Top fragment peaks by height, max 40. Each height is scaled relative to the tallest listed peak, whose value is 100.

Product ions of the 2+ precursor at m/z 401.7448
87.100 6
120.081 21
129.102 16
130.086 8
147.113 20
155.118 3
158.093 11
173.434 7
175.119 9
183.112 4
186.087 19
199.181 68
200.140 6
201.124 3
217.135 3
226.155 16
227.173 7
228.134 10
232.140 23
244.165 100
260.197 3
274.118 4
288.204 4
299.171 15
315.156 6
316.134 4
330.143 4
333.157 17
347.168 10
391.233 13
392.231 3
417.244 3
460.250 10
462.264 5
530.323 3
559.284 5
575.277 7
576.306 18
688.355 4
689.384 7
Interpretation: LINAFPK, 99%
Modified residues: none; Theoretical neutral mass: 801.4749 Da; Precursor error: +0.2 ppm; Share of listed intensity explained: 76%; Source protein: Bifunctional protein RfaE, domain I (rfaE, D5RFR1); Neutral mass: 801.475 Da; Residues the ladder does not order: none
Ion assignments: immonium F = 120.08, y1-H2O = 129.10, y1-NH3 = 130.09, y1 = 147.11, internal-NA-CO = 158.09, internal-NA = 186.09, a2 = 199.18, internal-IN-CO = 200.14, y2-H2O = 226.16, b2 = 227.17, internal-IN = 228.13, y2 = 244.17, internal-INA = 299.17, internal-NAF = 333.16, y3 = 391.23, y4 = 462.26, y5-NH3 = 559.28, y5 = 576.31, y6 = 689.38

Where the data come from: The sample derives from Fusobacterium nucleatum subsp. nucleatum ATCC 23726. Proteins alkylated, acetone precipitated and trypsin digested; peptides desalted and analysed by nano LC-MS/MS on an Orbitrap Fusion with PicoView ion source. Experimental condition: strain: ATCC 23726. enzyme=trypsin. Measured on Orbitrap Fusion (HCD).